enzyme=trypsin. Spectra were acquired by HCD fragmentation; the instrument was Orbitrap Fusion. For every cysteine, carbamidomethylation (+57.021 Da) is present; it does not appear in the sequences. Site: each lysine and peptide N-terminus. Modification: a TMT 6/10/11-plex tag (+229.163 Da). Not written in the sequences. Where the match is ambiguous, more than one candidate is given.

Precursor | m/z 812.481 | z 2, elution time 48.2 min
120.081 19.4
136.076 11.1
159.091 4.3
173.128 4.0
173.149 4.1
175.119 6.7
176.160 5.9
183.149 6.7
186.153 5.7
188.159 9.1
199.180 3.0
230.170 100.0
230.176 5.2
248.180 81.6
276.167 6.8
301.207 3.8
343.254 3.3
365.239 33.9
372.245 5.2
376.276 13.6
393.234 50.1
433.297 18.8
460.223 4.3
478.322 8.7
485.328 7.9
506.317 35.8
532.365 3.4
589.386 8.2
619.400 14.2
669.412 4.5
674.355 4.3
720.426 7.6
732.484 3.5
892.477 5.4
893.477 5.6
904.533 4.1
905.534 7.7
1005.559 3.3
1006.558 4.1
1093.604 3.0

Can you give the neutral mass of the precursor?
By the relation M = (m/z − 1.00728) × 2, M is 1622.947 Da.

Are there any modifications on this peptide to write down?
No, none to report.

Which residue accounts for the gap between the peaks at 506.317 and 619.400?
The gap comes to 113.083. The residue that fits is leucine or isoleucine (L/I), residue mass 113.084.

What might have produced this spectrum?
YIIIGDMGVGK, confident

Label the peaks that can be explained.
y1 (376.28); y2 (433.30); y3 (532.37); y4 (589.39); y5 (720.43); y7 (892.48); y8 (1005.56); b1 (393.23); b2 (506.32); b3 (619.40); b4 (732.48); b6 (904.53); a1 (365.24); a2 (478.32); immonium Y (136.08); intact tag (230.17); y7 13C (893.48); y8 13C (1006.56)